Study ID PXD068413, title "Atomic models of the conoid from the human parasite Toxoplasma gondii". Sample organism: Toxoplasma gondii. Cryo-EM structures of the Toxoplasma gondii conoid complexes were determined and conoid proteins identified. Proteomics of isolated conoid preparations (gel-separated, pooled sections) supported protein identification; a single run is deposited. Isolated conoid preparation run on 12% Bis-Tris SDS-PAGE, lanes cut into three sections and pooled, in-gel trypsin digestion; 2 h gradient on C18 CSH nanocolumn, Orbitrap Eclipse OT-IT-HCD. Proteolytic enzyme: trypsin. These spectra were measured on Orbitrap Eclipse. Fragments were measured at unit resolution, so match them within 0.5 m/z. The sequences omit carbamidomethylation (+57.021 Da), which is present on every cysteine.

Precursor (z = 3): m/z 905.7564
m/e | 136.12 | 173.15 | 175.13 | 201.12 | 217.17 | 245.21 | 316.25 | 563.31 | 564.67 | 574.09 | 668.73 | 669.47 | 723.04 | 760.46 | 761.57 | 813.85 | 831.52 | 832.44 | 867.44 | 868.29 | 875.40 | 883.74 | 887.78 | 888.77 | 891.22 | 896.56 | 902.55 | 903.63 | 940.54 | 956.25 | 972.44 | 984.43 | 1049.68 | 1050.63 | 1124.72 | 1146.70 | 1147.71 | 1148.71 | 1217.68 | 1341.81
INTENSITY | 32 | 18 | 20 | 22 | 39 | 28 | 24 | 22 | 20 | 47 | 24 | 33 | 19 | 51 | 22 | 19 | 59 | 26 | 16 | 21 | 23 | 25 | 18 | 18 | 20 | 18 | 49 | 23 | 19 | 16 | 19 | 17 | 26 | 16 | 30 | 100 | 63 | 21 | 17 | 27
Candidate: TVLWNGPM[+15.9949]GM[+15.9949]SEYAPFAAGTQEVAR 90%
Modified residues: oxidation on M8 and oxidation on M10 | Chemical formula: C119H179N31O38S2 | Calculated monoisotopic mass: 2714.2469 Da | Precursor error: +0.2 ppm | Cleavages seen: 10 of 24 | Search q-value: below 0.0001 | Source protein: Phosphoglycerate kinase (PGKII, S8FB50) | Measured neutral mass: 2714.247 Da | Order not shown by the fragments: T1-V2, L3-G9, M10-E12, G19-A24
Annotated peaks: Imm-Y 136.12, y3 2+ or a2 173.15, y1 175.13, b2 201.12, y11 2+ 574.09, b12 2+ 668.73, y7 760.46, y7 isotope 761.57, y8 831.52, y8 isotope 832.44, y9 902.55, y9 isotope 903.63, b9 972.44, y10 1049.68, y10 isotope 1050.63, y11 1146.70, y11 isotope 1147.71, y12 1217.68